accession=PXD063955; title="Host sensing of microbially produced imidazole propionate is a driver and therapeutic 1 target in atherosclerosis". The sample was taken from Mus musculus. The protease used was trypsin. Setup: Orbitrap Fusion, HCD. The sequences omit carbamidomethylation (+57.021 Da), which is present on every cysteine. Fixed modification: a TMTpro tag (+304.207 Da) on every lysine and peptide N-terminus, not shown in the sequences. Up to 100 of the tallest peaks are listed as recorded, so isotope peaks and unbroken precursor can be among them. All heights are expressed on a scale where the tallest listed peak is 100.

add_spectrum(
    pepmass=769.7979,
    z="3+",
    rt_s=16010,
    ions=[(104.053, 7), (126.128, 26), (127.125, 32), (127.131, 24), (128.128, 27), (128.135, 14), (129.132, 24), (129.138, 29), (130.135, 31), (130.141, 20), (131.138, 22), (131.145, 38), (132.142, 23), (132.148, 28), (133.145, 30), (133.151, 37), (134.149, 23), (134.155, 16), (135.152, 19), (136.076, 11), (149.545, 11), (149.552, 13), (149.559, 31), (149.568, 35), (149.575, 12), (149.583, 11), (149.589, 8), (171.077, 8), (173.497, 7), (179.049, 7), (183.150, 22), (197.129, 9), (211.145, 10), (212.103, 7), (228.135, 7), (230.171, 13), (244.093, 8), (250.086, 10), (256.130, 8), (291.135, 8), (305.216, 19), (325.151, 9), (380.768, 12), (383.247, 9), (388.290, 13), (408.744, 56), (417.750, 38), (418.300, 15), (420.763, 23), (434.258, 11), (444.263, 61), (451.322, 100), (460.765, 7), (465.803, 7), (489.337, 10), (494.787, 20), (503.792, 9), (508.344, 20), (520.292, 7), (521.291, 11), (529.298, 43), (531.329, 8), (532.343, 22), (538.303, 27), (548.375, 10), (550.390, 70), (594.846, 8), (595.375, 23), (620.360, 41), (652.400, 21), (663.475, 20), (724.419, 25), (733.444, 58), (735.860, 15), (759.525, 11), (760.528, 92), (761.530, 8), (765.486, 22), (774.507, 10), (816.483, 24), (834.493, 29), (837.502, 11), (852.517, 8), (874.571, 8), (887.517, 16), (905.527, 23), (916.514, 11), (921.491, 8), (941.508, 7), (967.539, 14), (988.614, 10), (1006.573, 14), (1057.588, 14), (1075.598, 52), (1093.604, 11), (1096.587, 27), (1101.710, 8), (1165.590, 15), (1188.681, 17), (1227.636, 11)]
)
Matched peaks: tag reporter 126.128, tag reporter 127.125, tag reporter 127.131, tag reporter 128.128, tag reporter 128.135, tag reporter 129.132, tag reporter 129.138, tag reporter 130.135, tag reporter 130.141, tag reporter 131.138, tag reporter 131.145, tag reporter 132.142, tag reporter 132.148, tag reporter 133.145, tag reporter 133.151, tag reporter 134.149, tag reporter 134.155, tag reporter 135.152, tag ion 305.216, y4++ 380.768, b1 434.258, y1 451.322, b2 521.291, y2 550.390, b3 620.360, y3 663.475, b4 733.444, y4 760.528, y4 isotope 761.530, b5-H2O 816.483, b5 834.493, y5 874.571, b6-H2O 887.517, b6 905.527, y6 988.614, b7 1006.573, b8-H2O 1075.598, b8 1093.604, b9-H2O 1188.681
Proposed peptide: ESVLTATSILNNPIVK 99%
Chemical formula: C91[13C]14H181N21[15N]4O31 | Monoisotopic mass: 2306.3706 Da | Error: +0.5 ppm | Cleavages seen: 14 of 15